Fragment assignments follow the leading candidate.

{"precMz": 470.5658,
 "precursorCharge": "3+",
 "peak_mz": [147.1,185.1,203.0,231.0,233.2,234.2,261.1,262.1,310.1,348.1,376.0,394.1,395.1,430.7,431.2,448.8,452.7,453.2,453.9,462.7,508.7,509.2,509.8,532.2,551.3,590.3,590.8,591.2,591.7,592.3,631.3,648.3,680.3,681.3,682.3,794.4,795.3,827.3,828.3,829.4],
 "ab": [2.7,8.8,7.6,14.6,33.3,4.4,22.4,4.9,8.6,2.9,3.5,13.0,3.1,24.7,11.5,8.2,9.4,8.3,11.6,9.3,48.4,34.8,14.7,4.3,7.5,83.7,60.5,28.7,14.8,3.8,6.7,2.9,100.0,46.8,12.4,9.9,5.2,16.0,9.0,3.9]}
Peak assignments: 430.7 y7^2, 508.7 y9^2, 590.3 y10^2, 648.3 y11^2, 231.0 b2, 394.1 b3, 376.0 b3-H2O, 532.2 b5-H2O, 203.0 a2, 395.1 b3 isotope
Ranking:
* DDYGVMVLADRR (confidence 90%)
Elemental formula: C59H96N18O20S
Theoretical neutral mass: 1408.6769 Da
Precursor error: -0.9 ppm
Intensity explained: 28%
From protein: General transcription and DNA repair factor IIH helicase subunit XPD/RAD3 (RAD3, P06839)
Location: 674-685
Protein's organism: Saccharomyces cerevisiae
Measured neutral mass: 1408.676 Da

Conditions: The sample comes from Saccharomyces cerevisiae. Recorded for this sample: material: Rad3-protein A immunoprecipitate (TFIIH) from whole-cell extract; medium: CSM minus leucine; extract: IgG pull-down, TEV elution, trypsin digest. Peptides were generated by digestion with trypsin. The data come from Orbitrap Eclipse. Low-resolution MS/MS; allow 0.5 m/z on fragment masses.